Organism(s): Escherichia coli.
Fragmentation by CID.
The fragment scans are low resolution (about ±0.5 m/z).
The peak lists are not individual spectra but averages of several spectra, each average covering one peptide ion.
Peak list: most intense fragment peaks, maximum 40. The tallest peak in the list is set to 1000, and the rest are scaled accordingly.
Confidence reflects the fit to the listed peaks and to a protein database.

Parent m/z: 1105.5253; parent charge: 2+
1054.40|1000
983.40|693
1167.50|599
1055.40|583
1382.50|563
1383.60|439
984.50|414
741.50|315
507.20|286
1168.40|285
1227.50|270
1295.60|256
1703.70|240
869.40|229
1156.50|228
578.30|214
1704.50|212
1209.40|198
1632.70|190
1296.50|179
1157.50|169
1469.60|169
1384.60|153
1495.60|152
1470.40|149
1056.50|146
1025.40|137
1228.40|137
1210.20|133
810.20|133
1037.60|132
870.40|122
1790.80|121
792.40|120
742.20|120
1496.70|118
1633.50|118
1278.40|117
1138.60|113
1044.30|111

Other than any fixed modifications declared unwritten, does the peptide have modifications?
Yes, this peptide carries carbamidomethylation on C17.

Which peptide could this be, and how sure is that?
TSYSEFLSQLANQYASC[+57.0215]LK
Match probability: 99%

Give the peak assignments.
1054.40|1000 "y9"
983.40|693 "y8"
1167.50|599 "y10"
1055.40|583 "y9 isotope"
1382.50|563 "y12"
1383.60|439 "y12 isotope"
984.50|414 "y8 isotope"
741.50|315 "y6"
507.20|286 "y4"
1168.40|285 "y10 isotope"
1227.50|270 "b11"
1295.60|256 "y11"
1703.70|240 "b15"
869.40|229 "y7"
1156.50|228 "b10"
578.30|214 "y5"
1704.50|212 "b15 isotope"
1209.40|198 "unassigned"
1632.70|190 "b14"
1296.50|179 "y11 isotope"
1157.50|169 "b10 isotope"
1469.60|169 "b13"
1384.60|153 "unassigned"
1495.60|152 "y13"
1470.40|149 "b13 isotope"
1056.50|146 "unassigned"
1025.40|137 "b9-H2O"
1228.40|137 "b11 isotope"
1210.20|133 "unassigned"
810.20|133 "b7-H2O"
1037.60|132 "unassigned"
870.40|122 "y7 isotope"
1790.80|121 "b16"
792.40|120 "unassigned"
742.20|120 "unassigned"
1496.70|118 "y13 isotope"
1633.50|118 "b14 isotope"
1278.40|117 "unassigned"
1138.60|113 "unassigned"
1044.30|111 "unassigned"

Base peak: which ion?
Assignment for m/z 1054.40: y9, i.e. the last 9 residues (ANQYASCLK), charge 1+.